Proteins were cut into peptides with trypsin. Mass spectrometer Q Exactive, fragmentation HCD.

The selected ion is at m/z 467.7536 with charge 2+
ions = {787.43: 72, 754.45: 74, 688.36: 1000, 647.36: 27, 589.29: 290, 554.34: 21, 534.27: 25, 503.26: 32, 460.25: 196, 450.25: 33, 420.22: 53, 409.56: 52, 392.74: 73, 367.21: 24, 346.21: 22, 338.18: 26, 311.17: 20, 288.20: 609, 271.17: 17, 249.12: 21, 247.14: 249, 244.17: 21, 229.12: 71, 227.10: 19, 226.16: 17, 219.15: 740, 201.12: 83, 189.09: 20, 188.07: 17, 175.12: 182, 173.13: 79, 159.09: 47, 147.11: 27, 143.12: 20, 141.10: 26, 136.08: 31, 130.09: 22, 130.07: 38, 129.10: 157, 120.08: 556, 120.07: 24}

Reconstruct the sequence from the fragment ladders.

The neutral mass of the precursor (m/z 467.7536, 2+) is 933.493 Da.

The y ions, taken from the C-terminus, build up from water plus a proton (19.018):
y1 175.12: +156.10 = R
y? 460.25: +285.13 = a gap (could be E + R, or V + W, in either order)
y? 589.29: +129.04 = E
y? 688.36: +99.07 = V
y? 787.43: +99.07 = V
The whole peptide (MH+) lies 147.07 above the last y ion, matching F

In the b series, reading runs from the N-terminus and begins at a proton (1.007):
b2 247.14: +246.13 = a gap (could be F + V, in either order)
b3 346.21: +99.07 = V

What the steps support is FVVE[285.13]R; they leave the rest open.

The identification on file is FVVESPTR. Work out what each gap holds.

285.13 Da is SPT, whose residues add up to 285.132.
Total: 933.492 Da calculated, 933.493 Da from the precursor.

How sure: firm
Marked peaks: 120.08 -> imm F, 175.12 -> y(1), 201.12 -> VE-CO internal, 219.15 -> a(2), 229.12 -> VE internal, 247.14 -> b(2), 346.21 -> b(3), 460.25 -> y(4), 589.29 -> y(5), 688.36 -> y(6), 787.43 -> y(7)